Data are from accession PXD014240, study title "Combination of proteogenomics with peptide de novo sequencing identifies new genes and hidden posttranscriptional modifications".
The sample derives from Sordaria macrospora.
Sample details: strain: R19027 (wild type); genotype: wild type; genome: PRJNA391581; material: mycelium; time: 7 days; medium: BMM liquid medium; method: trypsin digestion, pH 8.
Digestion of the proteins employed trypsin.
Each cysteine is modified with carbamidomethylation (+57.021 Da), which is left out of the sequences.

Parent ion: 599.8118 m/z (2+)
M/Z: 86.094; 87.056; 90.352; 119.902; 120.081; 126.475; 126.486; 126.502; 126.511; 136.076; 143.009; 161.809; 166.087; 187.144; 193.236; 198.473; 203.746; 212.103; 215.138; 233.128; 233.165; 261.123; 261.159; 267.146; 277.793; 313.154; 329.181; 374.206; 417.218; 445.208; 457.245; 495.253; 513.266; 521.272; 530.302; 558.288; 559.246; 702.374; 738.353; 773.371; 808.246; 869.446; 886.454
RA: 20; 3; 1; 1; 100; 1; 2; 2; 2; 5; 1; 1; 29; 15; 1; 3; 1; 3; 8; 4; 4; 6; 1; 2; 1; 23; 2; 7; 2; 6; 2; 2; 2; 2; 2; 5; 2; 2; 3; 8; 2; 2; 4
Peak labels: 86.094 is immonium L/I | 87.056 is immonium N | 120.081 is immonium F | 136.076 is immonium Y | 166.087 is y1 | 187.144 is a2 | 212.103 is internal-NP | 215.138 is b2 | 233.128 is internal-PY-CO | 233.165 is internal-LF-CO | 261.123 is internal-PY | 261.159 is internal-LF | 313.154 is y2 | 329.181 is b3 | 374.206 is internal-PYL | 445.208 is internal-PSPY | 495.253 is b5-H2O | 513.266 is b5 | 521.272 is internal-PYLF | 558.288 is internal-PSPYL | 869.446 is b8-NH3
Proposed peptides: {"TLNPSPYLFF": 0.99}
PTMs: none; Calculated mass: 1197.6070 Da; Error: +1.7 ppm; Matched intensity: 84%; Backbone bonds with an ion: 5 of 9; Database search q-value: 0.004; Neutral mass: 1197.609 Da